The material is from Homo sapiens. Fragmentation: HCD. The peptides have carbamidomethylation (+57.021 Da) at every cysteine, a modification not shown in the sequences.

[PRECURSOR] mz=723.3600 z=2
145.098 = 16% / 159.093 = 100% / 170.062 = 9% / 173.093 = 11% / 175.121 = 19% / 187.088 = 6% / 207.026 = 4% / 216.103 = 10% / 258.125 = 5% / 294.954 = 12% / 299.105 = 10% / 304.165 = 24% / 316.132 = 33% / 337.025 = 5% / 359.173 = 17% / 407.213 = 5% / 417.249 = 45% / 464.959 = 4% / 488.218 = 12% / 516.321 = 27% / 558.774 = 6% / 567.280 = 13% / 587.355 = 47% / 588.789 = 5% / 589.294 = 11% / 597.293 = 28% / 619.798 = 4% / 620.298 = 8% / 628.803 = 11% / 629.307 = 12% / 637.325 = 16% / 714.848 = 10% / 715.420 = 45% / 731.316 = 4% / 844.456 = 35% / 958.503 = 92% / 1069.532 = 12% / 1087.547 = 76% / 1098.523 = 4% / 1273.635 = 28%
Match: TAWENEQAVIER (confidence 99%)
Chemical formula: C62H96N18O22
Calculated mass: 1444.6947 Da
Precursor mass error: +7.5 ppm
Bonds covered: 10 of 11
Measured neutral mass: 1444.705 Da
Peak identities: 175.121 y1; 304.165 y2; 417.249 y3; 516.321 y4; 587.355 y5; 715.420 y6; 844.456 y7; 958.503 y8; 1087.547 y9; 1273.635 y10; 637.325 y10 2+; 173.093 b2; 359.173 b3; 488.218 b4; 731.316 b6; 1069.532 y9-H2O; 628.803 y10-NH3 2+; 145.098 a2; 714.848 prec-NH3 2+; 258.125 int(AW); 316.132 int(WE); 159.093 Imm-W; 629.307 y10-NH3 2+ M+1